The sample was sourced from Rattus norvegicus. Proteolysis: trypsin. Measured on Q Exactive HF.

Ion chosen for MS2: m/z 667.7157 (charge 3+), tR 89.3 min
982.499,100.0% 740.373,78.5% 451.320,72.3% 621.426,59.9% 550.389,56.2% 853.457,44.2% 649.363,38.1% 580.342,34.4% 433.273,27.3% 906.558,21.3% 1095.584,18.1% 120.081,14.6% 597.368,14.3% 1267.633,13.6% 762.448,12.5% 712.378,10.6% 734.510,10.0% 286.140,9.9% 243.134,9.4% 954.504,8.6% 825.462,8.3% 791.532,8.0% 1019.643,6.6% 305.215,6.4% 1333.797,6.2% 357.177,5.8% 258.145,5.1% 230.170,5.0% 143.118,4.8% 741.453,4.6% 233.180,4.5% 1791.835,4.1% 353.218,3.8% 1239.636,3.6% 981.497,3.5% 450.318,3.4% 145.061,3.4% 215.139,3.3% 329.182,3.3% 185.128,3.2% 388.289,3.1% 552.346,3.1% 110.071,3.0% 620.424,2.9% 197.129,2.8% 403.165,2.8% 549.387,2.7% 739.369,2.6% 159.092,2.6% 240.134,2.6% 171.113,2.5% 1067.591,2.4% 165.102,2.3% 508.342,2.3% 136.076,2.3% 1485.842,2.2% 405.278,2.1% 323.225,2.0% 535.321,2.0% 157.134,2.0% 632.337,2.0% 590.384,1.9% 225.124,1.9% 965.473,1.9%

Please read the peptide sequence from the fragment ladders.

The precursor, m/z 667.7157 with charge state 3+, has neutral mass 2000.125 Da.

Here is the y series, read from the C-terminus and starting from water plus a proton (19.018):
y1 451.320: +432.302 = K(+304.21)
y2 550.389: +99.069 = V
y3 621.426: +71.037 = A
y4 734.510: +113.084 = L/I
y5 791.532: +57.022 = G
y6 906.558: +115.026 = a gap consistent with D
y7 1019.643: +113.085 = L/I
What remains between the final y ion and the whole peptide (MH+)? 981.49 = a gap (residues unknown)

b-ion series, N-terminus onward, starting at 1.007 (a proton):
b1 433.273: +432.266 = Q with the terminal +304.21
b2 580.342: +147.069 = F
b3 740.373: +160.031 = C(+57.02)
b4 853.457: +113.084 = L/I
b5 982.499: +129.042 = E
b6 1095.584: +113.085 = L/I
b8 1267.633: +172.049 = a gap consistent with D + G

From these steps alone: (+304.21)-QFC(+57.02)LEL[gap 115.026]GLAVK(+304.21). Read L as L or I.

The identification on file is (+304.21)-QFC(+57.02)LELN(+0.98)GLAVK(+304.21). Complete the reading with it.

115.026 = N(+0.98) (calculated 115.027)
Total: 2000.126 Da calculated, 2000.125 Da from the precursor.

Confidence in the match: 99%
What each peak is: 120.081 imm. F, 143.118 int. GL-CO, 157.134 int. LA-CO, 171.113 int. GL, 185.128 int. LA, 215.139 int. LE-CO, 225.124 int. LE-H2O, 243.134 int. LE, 286.140 int. LN(+0.98)G, 305.215 tag ion, 357.177 int. N(+0.98)GLA, 403.165 int. C(+57.02)LE, 405.278 a1, 433.273 b1, 451.320 y1, 550.389 y2, 552.346 a2, 580.342 b2, 621.426 y3, 712.378 a3, 734.510 y4, 740.373 b3, 791.532 y5, 825.462 a4, 853.457 b4, 906.558 y6, 954.504 a5, 965.473 b5-NH3, 982.499 b5, 1019.643 y7, 1067.591 a6, 1095.584 b6, 1239.636 a8, 1267.633 b8